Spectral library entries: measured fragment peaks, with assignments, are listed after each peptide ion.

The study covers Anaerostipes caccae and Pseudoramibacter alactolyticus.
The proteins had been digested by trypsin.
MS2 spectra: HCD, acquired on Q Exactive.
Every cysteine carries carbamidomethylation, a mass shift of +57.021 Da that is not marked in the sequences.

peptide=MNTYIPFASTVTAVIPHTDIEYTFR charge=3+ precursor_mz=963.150
212.102 75
217.134 65
232.110 63
245.129 84
246.090 107 b2
316.166 73 int PFA
329.129 200 b3-H2O
347.138 244 b3
357.123 94
374.147 86
379.158 60 int NTY
430.156 115
464.196 94
468.227 90
470.208 103
482.214 106
510.204 79 b4
558.273 78
561.198 83
585.303 82
603.320 117
629.308 66
639.823 68
739.378 66
769.861 66
775.894 61
799.380 93
800.367 63
802.410 60
806.343 64
826.439 75
828.424 102 y6
837.350 72
847.376 89
856.461 63
863.372 176
874.455 104
885.413 109
886.515 128
911.375 155
927.368 182
932.451 99
943.439 79
946.466 94
972.447 65
988.469 103
1010.443 150
1024.009 67
1026.441 126
1061.509 74
1063.499 75
1077.523 93
1114.546 90
1133.082 89 y20^2
1181.555 84 y9
1238.589 89
1278.610 999 y10
1385.693 65
1391.698 318 y11
1490.768 129 y12
1561.783 144 y13
1662.849 232 y14
1768.836 91
2321.681 71
Reliability: 0.99

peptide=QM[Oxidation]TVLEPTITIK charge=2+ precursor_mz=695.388
101.072 342 a1
102.055 216 imm. E
104.054 107 imm. M
110.072 424
120.081 914
129.102 762 y1-H2O
130.087 252 y1-NH3
136.076 428
147.113 535 y1
155.118 136
167.081 299
173.129 309 int TV-CO
175.119 262
183.149 129
184.109 195
195.077 320
197.129 106 int TI-H2O
199.108 141 int PT
201.123 189 int TV
205.119 143
215.139 219 int TI
226.119 145
230.113 150
233.165 149
243.136 203 int LE
249.097 169
259.075 322 b2-NH3
260.197 175 y2
261.159 203
266.125 225
276.100 121 b2
313.153 162
314.177 131
314.652 184
328.151 113 int EPT
342.112 375
360.122 523 b3-NH3
361.244 440 y3
395.226 325
397.185 183
413.185 326
413.237 209 int PTIT
431.199 146
441.178 292
459.190 258 b4-NH3
527.279 213
542.265 149
567.287 127
571.286 152 b5-H2O
593.308 190
654.390 153
672.429 999 y6
677.369 164
686.385 684 p-H2O^2
686.875 354 p-NH3^2
700.329 209 b6-H2O
783.454 171 y7-H2O
801.464 382 y7
838.429 189
914.556 721 y8
915.544 278
1013.609 297 y9
1114.653 310 y10
1117.461 148
Reliability: 0.99

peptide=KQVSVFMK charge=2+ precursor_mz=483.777
70.029 34
70.066 191
72.081 287 imm. V
74.061 38
84.045 75 imm. Q-NH3
84.081 999 imm. K-NH3
86.060 49
86.097 623
87.056 65
88.040 33
100.076 30
101.071 70 imm. Q
101.108 82 a1
102.055 35
104.053 154 imm. M
110.072 225
115.087 33
120.081 314 imm. F
128.070 29
129.102 779 y1-H2O
130.086 241 y1-NH3
136.076 76
141.102 37
143.118 57
147.113 320 y1
152.071 42
155.081 32
155.117 27
159.112 31
169.134 33
171.113 63
175.119 34
177.103 48
183.113 56
185.165 88
187.143 51
195.113 39
197.130 29
200.139 157
213.160 41
222.124 42
226.117 37
228.134 59
239.114 43
239.151 48 b2-H2O
240.134 63 b2-NH3
251.122 33
257.160 32 b2
268.166 28
278.153 101 y2
295.114 38
334.177 37 int SVF
425.220 120 y3
475.261 70 p-NH3^2
505.278 50
537.262 50
542.330 48 b5
611.316 62 y5
689.396 41 b6
710.394 105 y6
711.386 46
820.429 39 b7
821.430 44 y7-NH3
838.439 102 y7
Reliability: 0.99

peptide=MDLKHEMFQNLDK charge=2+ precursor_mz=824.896
115.915 32
120.080 103 imm. F
129.093 56
129.102 963 y1-H2O
130.086 110 y1-NH3
136.075 66
138.429 41
139.496 37
147.112 221 y1
177.643 43
205.567 44
220.099 48
226.118 81
228.133 107 int NL
231.123 240
242.186 207 int LK
244.129 65 y2-H2O
247.074 392 b2
262.139 431 y2
267.110 67 int HE
276.133 72 int FQ
357.211 59 y3-H2O
359.191 87
360.160 77 b3
375.224 162 y3
380.139 87 int HEM-H2O
398.147 65 int HEM
489.268 185 y4
545.216 71 int HEMF
581.266 133 y9^2
581.780 98
600.299 148 y5-NH3
607.299 312 b5-H2O
617.325 88 y5
645.316 125 y10^2
701.863 194 y11^2
736.351 73 b6-H2O
754.360 224 b6
764.396 252 y6
787.322 78
885.395 290 b7
895.435 334 y7
900.399 143
1015.427 94 b8-NH3
1024.475 426 y8
1032.461 167 b8
1133.388 80
1144.520 174 y9-NH3
1160.526 177 b9
1161.531 999 y9
1257.552 100 b10-NH3
1387.649 124 b11
1388.634 77
1493.047 95
Reliability: 0.99

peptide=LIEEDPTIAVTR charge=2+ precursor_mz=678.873
100.076 26
101.071 24
102.055 34 imm. E
116.082 22
120.081 44
129.102 82
130.086 24
136.075 90
141.102 30
145.097 26
147.113 64
152.070 37
155.081 28
169.097 48
171.113 25 int AV
173.092 37
175.119 129 y1
181.097 22 int PT-H2O
187.143 32 int TI-CO
199.108 24 int PT
199.180 805 a2
204.135 25
213.087 31 int DP
215.139 71 int TI
227.175 340 b2
231.097 39 int EE-CO
241.081 82 int EE-H2O
243.134 108 int IE
246.125 21
259.092 38 int EE
259.139 24 y2-NH3
268.166 40
276.166 83 y2
356.108 89 int EED-H2O
356.217 82 b3
361.242 22
374.120 66 int EED
375.234 45 y3
379.230 46 y7^2
383.227 25 int PTIA
401.218 26
419.231 26
446.272 154 y4
485.253 25
487.203 33 int IEED
536.195 22
559.358 64 y5
600.282 31 b5
603.325 27
660.406 71 y6
740.426 21 y7-NH3
747.387 47
757.456 999 y7
773.424 24
818.415 31
872.481 223 y8
887.456 41
1001.527 268 y9
1034.507 22
1045.513 24
1046.499 31
1112.565 69 y10-H2O
1113.539 34 y10-NH3
1130.568 651 y10
Reliability: 0.99